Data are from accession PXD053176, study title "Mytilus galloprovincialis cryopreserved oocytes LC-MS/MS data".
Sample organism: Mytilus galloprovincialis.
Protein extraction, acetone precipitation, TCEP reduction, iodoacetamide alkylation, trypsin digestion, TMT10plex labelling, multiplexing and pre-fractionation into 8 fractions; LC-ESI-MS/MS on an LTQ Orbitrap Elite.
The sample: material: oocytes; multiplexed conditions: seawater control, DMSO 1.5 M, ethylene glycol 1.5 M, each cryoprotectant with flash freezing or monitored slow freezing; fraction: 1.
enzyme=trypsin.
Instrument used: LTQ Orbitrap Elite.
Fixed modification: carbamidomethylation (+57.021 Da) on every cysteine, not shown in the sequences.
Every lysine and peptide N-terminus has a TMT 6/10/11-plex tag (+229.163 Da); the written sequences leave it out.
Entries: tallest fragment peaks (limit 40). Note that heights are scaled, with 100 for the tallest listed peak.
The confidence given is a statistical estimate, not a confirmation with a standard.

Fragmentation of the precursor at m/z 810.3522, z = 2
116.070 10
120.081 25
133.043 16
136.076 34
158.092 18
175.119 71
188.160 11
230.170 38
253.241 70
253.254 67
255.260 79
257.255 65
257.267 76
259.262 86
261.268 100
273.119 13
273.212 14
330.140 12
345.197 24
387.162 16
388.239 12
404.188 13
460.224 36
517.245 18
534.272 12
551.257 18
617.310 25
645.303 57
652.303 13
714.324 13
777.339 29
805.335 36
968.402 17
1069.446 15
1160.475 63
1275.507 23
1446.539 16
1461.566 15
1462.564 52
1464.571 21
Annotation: 175.119 (y1), 404.188 (y4), 551.257 (y5), 652.303 (y6), 1160.475 (y10), 1275.507 (y11), 345.197 (b1), 460.224 (b2), 517.245 (b3), 645.303 (b4), 805.335 (b5), 968.402 (b6), 1069.446 (b7), 158.092 (y1-NH3), 273.119 (y2-NH3), 330.140 (y3-NH3), 387.162 (y4-NH3), 617.310 (a4), 777.339 (a5), 120.081 (Imm-F), 133.043 (Imm-C(cam)), 136.076 (Imm-Y), 230.170 (tag ion)
Call: DDGQCYTFGGDR [almost certain, 99%]
Chemical formula: C64[13C]4H99N18[15N]O25S
Calculated mass: 1618.6885 Da
Explained intensity: 47%
Backbone bonds with an ion: 9 of 11
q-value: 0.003
Protein match: Thioredoxin peroxidase (MGAL_10B074677, A0A8B6GQK5)
Location: 23-34
Measured neutral mass: 1618.690 Da
Order taken from the database: G9-D11